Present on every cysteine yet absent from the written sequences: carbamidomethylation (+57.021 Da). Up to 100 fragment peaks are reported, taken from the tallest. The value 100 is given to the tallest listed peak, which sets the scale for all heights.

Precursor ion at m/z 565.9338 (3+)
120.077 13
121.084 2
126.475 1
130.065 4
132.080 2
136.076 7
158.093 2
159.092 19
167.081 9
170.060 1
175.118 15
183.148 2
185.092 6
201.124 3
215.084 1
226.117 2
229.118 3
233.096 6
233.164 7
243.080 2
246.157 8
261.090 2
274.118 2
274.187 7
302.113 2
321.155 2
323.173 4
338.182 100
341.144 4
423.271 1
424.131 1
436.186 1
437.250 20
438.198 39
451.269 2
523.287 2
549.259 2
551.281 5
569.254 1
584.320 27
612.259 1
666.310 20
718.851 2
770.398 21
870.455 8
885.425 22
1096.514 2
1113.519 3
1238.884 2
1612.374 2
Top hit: EMPPQDIDWFYVR
ID confidence: 0.99
Mods: none
Molecular formula: C79H110N18O22S
Calculated mass: 1694.7763 Da
Precursor mass error: +1.9 ppm
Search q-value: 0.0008
Source protein: 40S ribosomal protein S19 (SMACR_02105, A0A8S8ZGC6)
Residues: 45-57
Organism: Sordaria macrospora
Observed mass: 1694.780 Da
Residues whose order the peaks leave open: E1-M2, P3-I7
Matched peaks: 175.118 y1, 274.187 y2, 437.250 y3, 584.320 y4, 770.398 y5, 885.425 y6, 261.090 b2, 158.093 y1-NH3, 1096.514 y8-NH3, 243.080 b2-H2O, 233.096 a2, 323.173 int. PPQ, 341.144 int. PQD, 438.198 int. PPQD, 551.281 int. PPQDI, 569.254 int. PQDID, 666.310 int. PPQDID, 136.076 Imm-Y, 159.092 Imm-W

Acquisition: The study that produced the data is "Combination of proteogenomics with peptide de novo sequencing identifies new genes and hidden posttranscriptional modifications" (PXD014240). The biological material was derived from Sordaria macrospora. The sample: strain: R19027 (wild type); genotype: wild type; genome: PRJNA391581; material: mycelium; time: 7 days; medium: BMM liquid medium; method: trypsin digestion, pH 8. Protein cleavage by trypsin.